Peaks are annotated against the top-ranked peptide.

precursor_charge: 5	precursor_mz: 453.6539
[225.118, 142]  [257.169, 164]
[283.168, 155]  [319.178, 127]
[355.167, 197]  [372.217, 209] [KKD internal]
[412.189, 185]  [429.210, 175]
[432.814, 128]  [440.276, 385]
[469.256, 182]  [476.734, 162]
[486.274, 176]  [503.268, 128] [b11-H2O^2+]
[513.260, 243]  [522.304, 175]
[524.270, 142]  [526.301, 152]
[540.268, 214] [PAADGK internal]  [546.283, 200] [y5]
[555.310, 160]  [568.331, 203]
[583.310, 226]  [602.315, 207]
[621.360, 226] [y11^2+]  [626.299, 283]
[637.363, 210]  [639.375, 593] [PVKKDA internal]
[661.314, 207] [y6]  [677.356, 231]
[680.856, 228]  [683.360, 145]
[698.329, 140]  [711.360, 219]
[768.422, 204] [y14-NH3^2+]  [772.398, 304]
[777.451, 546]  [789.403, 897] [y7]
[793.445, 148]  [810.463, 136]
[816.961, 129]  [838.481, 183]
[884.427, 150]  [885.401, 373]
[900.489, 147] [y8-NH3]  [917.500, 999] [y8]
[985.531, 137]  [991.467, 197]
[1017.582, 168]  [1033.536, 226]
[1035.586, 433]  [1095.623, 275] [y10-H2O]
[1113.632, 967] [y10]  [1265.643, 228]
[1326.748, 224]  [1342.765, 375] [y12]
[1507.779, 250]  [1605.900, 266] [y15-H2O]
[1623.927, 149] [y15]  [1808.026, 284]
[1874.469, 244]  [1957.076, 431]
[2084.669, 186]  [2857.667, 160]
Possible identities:
1) TPAADGKAPLTKPVKKDAQAEK, very likely, 90%
Chemical formula: C99H170N28O32
Error: -9.0 ppm
Explained intensity: 37%
Protein match: Cell cycle exit and neuronal differentiation protein 1 (Cend1, Q5FVI4)
Order taken from the database: T1-K7, A8-L10, P13-V14, A18-K22

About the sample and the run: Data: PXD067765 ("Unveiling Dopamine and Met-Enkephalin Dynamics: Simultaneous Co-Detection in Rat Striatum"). The material is from Rattus norvegicus. These are peptides measured without any protease digest. Mass spectrometer used: timsTOF Pro 2.